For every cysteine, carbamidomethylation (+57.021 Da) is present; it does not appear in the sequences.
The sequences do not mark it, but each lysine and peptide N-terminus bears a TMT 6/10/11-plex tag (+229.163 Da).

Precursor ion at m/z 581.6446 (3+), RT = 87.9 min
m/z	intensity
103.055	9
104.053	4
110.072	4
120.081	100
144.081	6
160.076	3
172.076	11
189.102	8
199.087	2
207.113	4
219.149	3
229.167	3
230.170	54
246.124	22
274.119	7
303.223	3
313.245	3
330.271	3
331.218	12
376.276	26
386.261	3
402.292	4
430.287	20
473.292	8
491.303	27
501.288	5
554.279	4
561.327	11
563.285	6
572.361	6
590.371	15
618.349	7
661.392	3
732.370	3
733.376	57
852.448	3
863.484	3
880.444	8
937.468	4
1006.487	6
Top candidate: TVMGDFGS(-h2o)FVDK
Confidence: 0.90
PTMs: dehydration on S8
Formula: C74[13C]8H125N15[15N]2O22S
Calculated mass: 1741.9115 Da
Mass error: +0.3 ppm
Cleavages seen: 11 of 11
Stretches of unproven order: none
Ion assignments: 120.081 (immonium F) | 733.376 (b5) | 230.170 (whole tag) | 491.303 (y2) | 376.276 (y1) | 430.287 (b2) | 590.371 (y3) | 331.218 (b1) | 561.327 (b3) | 880.444 (b6) | 473.292 (y2-H2O) | 618.349 (b4) | 274.119 (internal-FGS(-h2o)) | 572.361 (y3-H2O) | 1006.487 (b8) | 104.053 (immonium M) | 937.468 (b7) | 402.292 (a2) | 852.448 (a6) | 863.484 (y6) | 303.223 (a1)

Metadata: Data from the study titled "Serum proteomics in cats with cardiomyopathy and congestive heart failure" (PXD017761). Source species: Felis catus. Sample details: material: serum. The peptides result from digestion with trypsin. Data acquired on Q Exactive.